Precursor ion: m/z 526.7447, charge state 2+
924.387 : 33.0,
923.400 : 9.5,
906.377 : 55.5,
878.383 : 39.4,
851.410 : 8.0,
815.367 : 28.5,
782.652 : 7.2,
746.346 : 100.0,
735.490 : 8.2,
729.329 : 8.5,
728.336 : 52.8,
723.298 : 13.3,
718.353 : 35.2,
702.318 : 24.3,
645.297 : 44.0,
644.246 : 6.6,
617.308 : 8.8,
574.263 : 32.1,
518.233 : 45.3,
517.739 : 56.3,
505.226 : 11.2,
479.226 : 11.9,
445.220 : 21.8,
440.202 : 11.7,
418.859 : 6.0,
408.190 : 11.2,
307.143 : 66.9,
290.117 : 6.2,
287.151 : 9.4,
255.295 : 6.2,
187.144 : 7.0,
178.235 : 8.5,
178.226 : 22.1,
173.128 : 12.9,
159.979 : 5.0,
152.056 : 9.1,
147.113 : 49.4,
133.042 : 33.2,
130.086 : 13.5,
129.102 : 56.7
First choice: [Delta:H(2)C(2)]-FRDEATC[Carbamidomethyl]K
Certainty: probable
Lower-ranked matches: none
Mods: an acetaldehyde adduct on the N-terminus and carbamidomethylation on C7; Share of listed intensity explained: 77%; Cleavages seen: 7 of 7
Assignments: y1 = 147.113; y2 = 307.143; y3 = 408.190; y4 = 479.226; y6 = 723.298; y7++ = 440.202; b3 = 445.220; b4 = 574.263; b5 = 645.297; b6 = 746.346; b7 = 906.377; y1-H2O = 129.102; y1-NH3 = 130.086; y2-NH3 = 290.117; b6-H2O = 728.336; a5 = 617.308; a6 = 718.353; a7 = 878.383; prec-H2O++ = 517.739; prec-NH3++ = 518.233; immonium C(cam) = 133.042

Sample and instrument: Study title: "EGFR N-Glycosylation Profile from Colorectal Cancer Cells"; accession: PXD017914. Sample source (organism): Homo sapiens. The sample: material: EGFR immunoprecipitate from colorectal cancer cells (in-gel digest); extract: EGFR immunoprecipitation, ~170 kDa gel band. The peptides come from proteins digested with trypsin. Instrument: Orbitrap Fusion, HCD.